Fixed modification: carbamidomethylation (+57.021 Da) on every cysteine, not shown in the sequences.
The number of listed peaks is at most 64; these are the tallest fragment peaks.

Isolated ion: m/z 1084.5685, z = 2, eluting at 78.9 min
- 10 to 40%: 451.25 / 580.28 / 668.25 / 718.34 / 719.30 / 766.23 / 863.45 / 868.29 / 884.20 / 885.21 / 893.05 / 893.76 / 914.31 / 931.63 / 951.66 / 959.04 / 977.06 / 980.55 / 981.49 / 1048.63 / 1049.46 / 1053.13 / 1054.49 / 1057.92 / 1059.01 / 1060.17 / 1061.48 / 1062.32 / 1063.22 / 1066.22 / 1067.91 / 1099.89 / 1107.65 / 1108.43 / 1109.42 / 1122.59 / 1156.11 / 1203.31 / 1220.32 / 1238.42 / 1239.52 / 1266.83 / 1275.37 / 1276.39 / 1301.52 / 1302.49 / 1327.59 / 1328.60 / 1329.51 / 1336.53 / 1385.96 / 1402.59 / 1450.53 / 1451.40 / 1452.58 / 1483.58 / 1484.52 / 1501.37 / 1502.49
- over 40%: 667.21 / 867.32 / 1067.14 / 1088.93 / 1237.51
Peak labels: 451.25 is y3, 580.28 is y4, 667.21 is y5, 766.23 is y6, 867.32 is y7, 980.55 is y8, 1108.43 is y9, 1237.51 is y10, 1336.53 is y11, 1450.53 is y12, 718.34 is b6, 1301.52 is b11, 1402.59 is b12, 914.31 is b8-NH3, 1483.58 is b13-H2O, 668.25 is y5 iso1, 868.29 is y7 iso1, 981.49 is y8 iso1, 1109.42 is y9 iso1, 1238.42 is y10 iso1, 1302.49 is b11 iso1, 1451.40 is y12 iso1
Peptide: VNVYELNVEQLTVSEYLR
Match probability: 0.99
Precursor error: +2.9 ppm
Intensity explained: 42%
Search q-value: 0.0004
Residues whose order the peaks leave open: V1-L6, Y16-R18

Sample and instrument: Protease for the digest: trypsin. Frag. method: CID. Fragment masses are of low resolution, good to about 0.5 m/z.